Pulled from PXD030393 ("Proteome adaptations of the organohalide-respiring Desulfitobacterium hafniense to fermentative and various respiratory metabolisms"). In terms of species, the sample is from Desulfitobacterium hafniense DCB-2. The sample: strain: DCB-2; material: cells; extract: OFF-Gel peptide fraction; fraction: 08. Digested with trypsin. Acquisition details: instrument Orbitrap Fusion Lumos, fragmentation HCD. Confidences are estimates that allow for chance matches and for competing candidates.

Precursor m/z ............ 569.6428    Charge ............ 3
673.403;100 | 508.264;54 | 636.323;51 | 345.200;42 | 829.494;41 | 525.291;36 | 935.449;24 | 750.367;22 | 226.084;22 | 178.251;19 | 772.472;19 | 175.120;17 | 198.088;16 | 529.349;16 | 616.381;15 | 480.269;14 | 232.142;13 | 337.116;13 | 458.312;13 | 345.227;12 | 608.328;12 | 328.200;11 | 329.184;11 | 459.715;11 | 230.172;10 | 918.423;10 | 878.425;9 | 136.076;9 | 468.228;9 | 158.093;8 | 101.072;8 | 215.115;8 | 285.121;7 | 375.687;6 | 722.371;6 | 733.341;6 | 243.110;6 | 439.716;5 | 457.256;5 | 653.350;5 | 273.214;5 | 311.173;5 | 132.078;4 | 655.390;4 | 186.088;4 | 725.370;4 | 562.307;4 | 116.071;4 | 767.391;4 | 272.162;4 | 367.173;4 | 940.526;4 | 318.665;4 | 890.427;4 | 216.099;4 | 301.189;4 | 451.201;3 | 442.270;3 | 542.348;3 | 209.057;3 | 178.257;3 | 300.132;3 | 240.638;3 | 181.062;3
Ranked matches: {"[+229.1629]-DYQNQGVGSALLGR": "99%"}
Formula: C70[13C]4H120N21[15N]O24; Calculated mass: 1705.8950 Da; Precursor error: +6.7 ppm; Bond coverage: 13 of 13; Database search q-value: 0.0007; Precursor neutral mass: 1705.907 Da
Peak identities:
175.120	y1
232.142	y2
345.227	y3
458.312	y4
529.349	y5
616.381	y6
673.403	y7
772.472	y8
829.494	y9
345.200	b1
508.264	b2
636.323	b3
750.367	b4
878.425	b5
935.449	b6
158.093	y1-NH3
215.115	y2-NH3
328.200	y3-NH3
655.390	y7-H2O
940.526	y10-NH3
733.341	b4-NH3
918.423	b6-NH3
480.269	a2
608.328	a3
722.371	a4
186.088	internal QG
198.088	internal GSA-H2O
216.099	internal GSA
243.110	internal QN
272.162	internal SAL
300.132	internal NQG
329.184	internal GSAL
101.072	immonium Q
136.076	immonium Y
230.172	whole tag